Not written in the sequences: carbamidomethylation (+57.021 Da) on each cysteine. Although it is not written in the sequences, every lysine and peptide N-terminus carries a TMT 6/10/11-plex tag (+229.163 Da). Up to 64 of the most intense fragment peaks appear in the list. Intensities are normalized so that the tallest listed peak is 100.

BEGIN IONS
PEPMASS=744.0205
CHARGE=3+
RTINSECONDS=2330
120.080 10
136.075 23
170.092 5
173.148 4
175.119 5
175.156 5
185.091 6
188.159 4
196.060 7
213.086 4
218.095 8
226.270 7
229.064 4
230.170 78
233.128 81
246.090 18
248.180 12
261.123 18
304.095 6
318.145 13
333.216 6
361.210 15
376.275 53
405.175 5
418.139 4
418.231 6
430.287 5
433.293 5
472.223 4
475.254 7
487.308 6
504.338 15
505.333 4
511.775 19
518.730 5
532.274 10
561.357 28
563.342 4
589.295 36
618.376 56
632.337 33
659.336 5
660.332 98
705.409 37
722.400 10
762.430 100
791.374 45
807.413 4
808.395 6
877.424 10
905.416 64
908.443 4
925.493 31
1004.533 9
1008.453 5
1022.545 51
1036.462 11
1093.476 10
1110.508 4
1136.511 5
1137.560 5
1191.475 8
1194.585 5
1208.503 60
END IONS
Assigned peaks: 136.075 is immonium Y; 185.091 is int DP-28; 213.086 is int DP; 218.095 is int MN-28; 230.170 is tag ion; 233.128 is int PY-28; 246.090 is int MN; 261.123 is int PY; 304.095 is int MGD; 318.145 is int PYG; 333.216 is a1; 361.210 is b1; 376.275 is y1; 405.175 is int PYGS; 418.139 is int NMGD; 418.231 is b2; 475.254 is b3; 487.308 is y2-17; 504.338 is y2; 511.775 is y8(2+); 532.274 is b4; 561.357 is y3; 589.295 is b5; 618.376 is y4; 632.337 is a6; 660.332 is b6; 705.409 is y5; 762.430 is y6; 791.374 is b7; 877.424 is a8; 905.416 is b8; 925.493 is y7; 1004.533 is y8-18; 1022.545 is y8; 1036.462 is b9; 1093.476 is b10; 1191.475 is b11-17; 1194.585 is y10; 1208.503 is b11
Best hit: MGGGGAMNMGDPYGSGGQK 99%
Chemical formula: C86[13C]8H150N24[15N]2O30S3
Theoretical neutral mass: 2229.0382 Da
Cleavages seen: 18 of 18
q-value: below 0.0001
Protein match: Splicing factor, proline- and glutamine-rich (SFPQ, P23246)
Position in protein: 612-630
Order taken from the database: none

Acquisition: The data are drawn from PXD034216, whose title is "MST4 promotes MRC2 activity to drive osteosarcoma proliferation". In terms of species, the sample is from Homo sapiens. Protease: trypsin. Run on Orbitrap Fusion, fragmented with HCD.